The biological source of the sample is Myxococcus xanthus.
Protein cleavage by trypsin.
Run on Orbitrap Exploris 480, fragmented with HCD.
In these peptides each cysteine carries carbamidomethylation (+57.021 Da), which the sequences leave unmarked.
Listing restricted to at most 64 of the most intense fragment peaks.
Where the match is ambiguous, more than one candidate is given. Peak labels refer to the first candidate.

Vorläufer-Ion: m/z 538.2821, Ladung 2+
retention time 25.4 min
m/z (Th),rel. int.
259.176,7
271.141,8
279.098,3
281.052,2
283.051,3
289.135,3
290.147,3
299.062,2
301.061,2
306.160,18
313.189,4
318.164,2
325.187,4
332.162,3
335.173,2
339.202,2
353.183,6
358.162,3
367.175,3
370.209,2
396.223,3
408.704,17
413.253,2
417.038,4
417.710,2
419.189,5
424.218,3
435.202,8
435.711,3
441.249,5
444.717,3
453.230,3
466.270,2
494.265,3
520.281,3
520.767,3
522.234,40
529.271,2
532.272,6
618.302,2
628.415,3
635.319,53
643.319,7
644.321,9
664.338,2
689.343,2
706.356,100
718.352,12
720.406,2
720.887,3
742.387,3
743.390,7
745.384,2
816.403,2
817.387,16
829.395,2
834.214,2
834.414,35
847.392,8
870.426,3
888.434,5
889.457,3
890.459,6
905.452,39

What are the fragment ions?
271.141 -> internal AQA, 289.135 -> y2-NH3, 306.160 -> y2, 313.189 -> internal LAQ, 318.164 -> y5 2+, 353.183 -> b4-NH3, 370.209 -> b4, 408.704 -> y7-H2O 2+, 413.253 -> a5, 417.710 -> y7 2+, 424.218 -> b5-NH3, 435.202 -> y3, 441.249 -> b5, 444.717 -> y8-NH3 2+, 453.230 -> y8 2+, 522.234 -> y4, 635.319 -> y5, 706.356 -> y6, 816.403 -> y7-H2O, 817.387 -> y7-NH3, 834.414 -> y7, 905.452 -> y8

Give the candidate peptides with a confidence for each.
GLAQALSEMR
Estimated confidence: 99%

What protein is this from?
Xaa-Pro aminopeptidase (BHS09_09650, A0AAE6FY86), residues 228 to 237; the same sequence is also encoded elsewhere (other genes: 1).